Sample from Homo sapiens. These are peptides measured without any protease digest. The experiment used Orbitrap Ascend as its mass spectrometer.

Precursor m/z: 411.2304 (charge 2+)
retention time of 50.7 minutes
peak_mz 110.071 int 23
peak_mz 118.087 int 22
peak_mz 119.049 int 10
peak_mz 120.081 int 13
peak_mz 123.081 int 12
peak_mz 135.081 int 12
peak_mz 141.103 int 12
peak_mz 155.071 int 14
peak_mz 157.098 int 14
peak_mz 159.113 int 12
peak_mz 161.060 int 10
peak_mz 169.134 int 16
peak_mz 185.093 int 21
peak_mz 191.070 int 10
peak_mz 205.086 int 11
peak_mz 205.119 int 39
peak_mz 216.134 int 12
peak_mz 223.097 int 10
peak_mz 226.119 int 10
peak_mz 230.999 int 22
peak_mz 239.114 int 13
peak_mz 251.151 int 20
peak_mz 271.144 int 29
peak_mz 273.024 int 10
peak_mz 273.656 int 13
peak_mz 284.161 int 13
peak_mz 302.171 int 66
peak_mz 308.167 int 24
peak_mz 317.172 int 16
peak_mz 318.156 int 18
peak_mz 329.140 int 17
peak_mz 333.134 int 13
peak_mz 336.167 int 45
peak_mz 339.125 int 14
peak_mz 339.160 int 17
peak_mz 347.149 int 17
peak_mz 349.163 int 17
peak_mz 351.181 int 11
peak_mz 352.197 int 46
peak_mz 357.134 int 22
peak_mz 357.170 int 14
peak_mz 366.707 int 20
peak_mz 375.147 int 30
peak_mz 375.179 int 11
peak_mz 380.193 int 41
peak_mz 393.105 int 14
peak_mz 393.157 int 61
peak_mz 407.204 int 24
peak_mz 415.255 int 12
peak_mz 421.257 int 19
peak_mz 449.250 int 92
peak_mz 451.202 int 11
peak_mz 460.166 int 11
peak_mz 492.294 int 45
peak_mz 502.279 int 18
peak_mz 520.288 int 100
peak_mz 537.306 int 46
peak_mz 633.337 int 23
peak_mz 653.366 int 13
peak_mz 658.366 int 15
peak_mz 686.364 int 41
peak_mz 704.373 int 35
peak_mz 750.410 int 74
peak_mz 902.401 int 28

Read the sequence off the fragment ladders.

Precursor: m/z 411.2304; charge: 2+; neutral mass: 820.446 Da.

y ladder from the C-terminus, baseline water + proton = 19.018:
y1 118.087: +99.069 = V
y2 205.119: +87.032 = S
y3 302.171: +97.052 = P
y4 415.255: +113.084 = L/I
y6 653.366: +238.111 = a gap that could be H + T
y7 750.410: +97.044 = P
From the final y ion to the whole peptide (MH+): 71.04 = A

b series | from N-terminus | start H+ (1.007):
b? 407.204: +406.197 = a gap (residues unknown)
b? 520.288: +113.084 = L/I
b? 704.373: +184.085 = a gap that could be P + S
Delta mass, final b ion to full peptide (MH+ minus water): 99.07 = V

The steps fix AP[238.111]LPSV, where a mass stands for residues that they leave open. I and L are not distinguished.

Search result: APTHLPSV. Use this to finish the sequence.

238.111 Da is TH, whose residues add up to 238.107.
Its calculated mass is 820.444 Da, and the precursor gives 820.446.

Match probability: 0.99
Fragment ions:
* 110.071 = imm. H
* 118.087 = y1
* 141.103 = a2
* 205.119 = y2
* 284.161 = y3-H2O
* 302.171 = y3
* 318.156 = PTH-H2O internal
* 336.167 = PTH internal
* 352.197 = THL internal
* 366.707 = y7-H2O(2+)
* 407.204 = b4
* 415.255 = y4
* 449.250 = PTHL internal
* 492.294 = a5
* 502.279 = b5-H2O
* 520.288 = b5
* 633.337 = PTHLPS internal
* 653.366 = y6
* 686.364 = b7-H2O
* 704.373 = b7
* 750.410 = y7